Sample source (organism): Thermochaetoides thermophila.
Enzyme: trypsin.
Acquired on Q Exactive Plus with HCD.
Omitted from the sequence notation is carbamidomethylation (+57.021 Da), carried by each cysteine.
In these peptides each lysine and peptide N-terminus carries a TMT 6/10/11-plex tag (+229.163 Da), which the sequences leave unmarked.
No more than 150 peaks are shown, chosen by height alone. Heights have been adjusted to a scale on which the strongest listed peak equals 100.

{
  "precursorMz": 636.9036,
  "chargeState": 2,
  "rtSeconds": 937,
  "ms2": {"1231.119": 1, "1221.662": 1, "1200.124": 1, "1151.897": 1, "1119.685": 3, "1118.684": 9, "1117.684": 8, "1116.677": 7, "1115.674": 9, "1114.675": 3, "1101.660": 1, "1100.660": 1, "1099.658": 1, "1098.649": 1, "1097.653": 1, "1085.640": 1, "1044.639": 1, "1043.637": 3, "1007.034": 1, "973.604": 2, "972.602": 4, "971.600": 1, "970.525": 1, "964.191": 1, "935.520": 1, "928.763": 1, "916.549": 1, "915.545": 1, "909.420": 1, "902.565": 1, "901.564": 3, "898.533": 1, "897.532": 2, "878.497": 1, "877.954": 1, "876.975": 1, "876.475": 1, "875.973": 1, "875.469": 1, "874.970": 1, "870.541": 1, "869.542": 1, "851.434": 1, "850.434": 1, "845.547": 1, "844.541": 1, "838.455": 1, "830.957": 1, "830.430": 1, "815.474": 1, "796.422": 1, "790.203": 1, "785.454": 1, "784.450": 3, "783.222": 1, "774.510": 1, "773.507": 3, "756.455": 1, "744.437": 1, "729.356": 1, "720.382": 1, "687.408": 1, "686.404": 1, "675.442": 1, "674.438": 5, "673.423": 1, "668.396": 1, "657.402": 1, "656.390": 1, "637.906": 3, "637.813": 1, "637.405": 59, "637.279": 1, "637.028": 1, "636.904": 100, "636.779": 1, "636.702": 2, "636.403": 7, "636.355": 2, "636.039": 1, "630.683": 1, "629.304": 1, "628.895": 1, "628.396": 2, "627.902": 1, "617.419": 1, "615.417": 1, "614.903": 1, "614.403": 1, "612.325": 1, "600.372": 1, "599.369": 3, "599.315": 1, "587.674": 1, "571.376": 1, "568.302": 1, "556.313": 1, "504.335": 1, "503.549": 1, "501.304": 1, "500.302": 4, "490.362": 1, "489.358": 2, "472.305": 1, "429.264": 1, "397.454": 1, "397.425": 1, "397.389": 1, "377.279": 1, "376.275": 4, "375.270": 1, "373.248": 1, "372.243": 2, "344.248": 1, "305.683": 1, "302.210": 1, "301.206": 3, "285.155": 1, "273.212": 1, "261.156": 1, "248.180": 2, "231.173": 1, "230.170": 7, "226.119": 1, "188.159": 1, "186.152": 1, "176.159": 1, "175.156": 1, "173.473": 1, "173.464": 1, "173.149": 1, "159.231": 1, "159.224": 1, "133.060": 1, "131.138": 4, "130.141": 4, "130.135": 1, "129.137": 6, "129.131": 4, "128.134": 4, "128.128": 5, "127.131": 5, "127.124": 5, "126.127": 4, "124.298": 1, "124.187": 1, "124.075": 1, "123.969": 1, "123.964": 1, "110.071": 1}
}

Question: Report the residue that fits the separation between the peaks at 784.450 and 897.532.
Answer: Taking the difference yields 113.082, in agreement with leucine or isoleucine (L/I), residue mass 113.084.

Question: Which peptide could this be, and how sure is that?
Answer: {"AAGAVGQLK": 0.99}

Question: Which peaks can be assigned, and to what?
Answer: 126.127 reporter ion | 127.124 reporter ion | 127.131 reporter ion | 128.128 reporter ion | 128.134 reporter ion | 129.131 reporter ion | 129.137 reporter ion | 130.135 reporter ion | 130.141 reporter ion | 131.138 reporter ion | 230.170 tag ion | 231.173 tag ion isotope | 273.212 a1 | 285.155 internal-VGQ | 301.206 b1 | 302.210 b1 isotope | 344.248 a2 | 372.243 b2 | 373.248 b2 isotope | 376.275 y1 | 377.279 y1 isotope | 429.264 b3 | 472.305 a4 | 489.358 y2 | 490.362 y2 isotope | 500.302 b4 | 501.304 b4 isotope | 571.376 a5 | 599.369 b5 | 600.372 b5 isotope | 617.419 y3 | 627.902 precursor-H2O(2+) | 628.396 precursor-NH3(2+) | 628.895 precursor-NH3(2+) isotope | 636.904 precursor(2+) | 637.405 precursor(2+) isotope | 637.906 precursor(2+) 2nd isotope | 656.390 b6 | 674.438 y4 | 675.442 y4 isotope | 756.455 a7 | 773.507 y5 | 774.510 y5 isotope | 784.450 b7 | 785.454 b7 isotope | 844.541 y6 | 845.547 y6 isotope | 869.542 a8 | 870.541 a8 isotope | 897.532 b8 | 898.533 b8 isotope | 901.564 y7 | 902.565 y7 isotope | 972.602 y8 | 973.604 y8 isotope

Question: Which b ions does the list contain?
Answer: b1, b2, b3, b4, b5, b6, b7 and b8.